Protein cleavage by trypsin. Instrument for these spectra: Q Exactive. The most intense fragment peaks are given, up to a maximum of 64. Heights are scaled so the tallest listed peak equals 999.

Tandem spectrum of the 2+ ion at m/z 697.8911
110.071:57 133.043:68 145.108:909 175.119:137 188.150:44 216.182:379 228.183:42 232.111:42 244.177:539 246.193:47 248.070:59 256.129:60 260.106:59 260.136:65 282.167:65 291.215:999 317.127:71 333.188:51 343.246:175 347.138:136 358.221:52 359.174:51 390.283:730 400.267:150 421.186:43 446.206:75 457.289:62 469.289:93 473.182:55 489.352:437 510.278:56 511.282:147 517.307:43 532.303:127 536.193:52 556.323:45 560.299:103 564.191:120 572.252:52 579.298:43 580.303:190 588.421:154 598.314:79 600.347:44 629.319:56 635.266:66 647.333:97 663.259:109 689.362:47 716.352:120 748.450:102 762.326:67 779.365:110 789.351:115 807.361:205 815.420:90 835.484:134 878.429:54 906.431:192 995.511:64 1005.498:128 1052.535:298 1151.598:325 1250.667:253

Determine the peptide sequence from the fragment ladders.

At charge 2+, a precursor m/z of 697.8911 gives a neutral mass of 1393.768 Da.

Take water plus a proton (19.018) as the start and read the y series from the C-terminus:
y1 291.215: +272.197 = K(+144.10)
y2 390.283: +99.068 = V
y3 489.352: +99.069 = V
y4 588.421: +99.069 = V
y5 748.450: +160.029 = C(+57.02)
y6 835.484: +87.034 = S
y7 995.511: +160.027 = C(+57.02)
y8 1052.535: +57.024 = G
y9 1151.598: +99.063 = V
Gap between the last y ion and the whole peptide (MH+): 243.18 = V with the terminal +144.10

b series | from N-terminus | start H+ (1.007):
b1 244.177: +243.170 = V with the terminal +144.10
b2 343.246: +99.069 = V
b3 400.267: +57.021 = G
b4 560.299: +160.032 = C(+57.02)
b5 647.333: +87.034 = S
b6 807.361: +160.028 = C(+57.02)
b7 906.431: +99.070 = V
b8 1005.498: +99.067 = V
Whole peptide (MH+, less water) minus the last b ion: 371.27 = a gap that fits K(+144.10) + V (order open)

matched_peptide = [+144.1021]-VVGC[+57.0215]SC[+57.0215]VVVK[+144.1021]; calculated_mass = 1393.767 Da.

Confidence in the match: 99%
Annotated peaks: 291.215: y1, 145.108: tag ion, 390.283: y2, 244.177: b1, 489.352: y3, 216.182: a1, 1151.598: y9, 1052.535: y8, 807.361: b6, 906.431: b7, 343.246: b2, 588.421: y4, 400.267: b3, 347.138: int SC[+57.0215]V, 835.484: y6, 1005.498: b8, 532.303: a4, 789.351: b6-18, 779.365: a6, 560.299: b4, 748.450: y5, 647.333: b5, 446.206: int SC[+57.0215]VV, 317.127: int VGC[+57.0215], 133.043: immonium C(cam), 995.511: y7, 248.070: int C[+57.0215]S, 260.106: int C[+57.0215]V, 629.319: b5-18, 878.429: a7, 359.174: int C[+57.0215]VV, 232.111: int C[+57.0215]V-28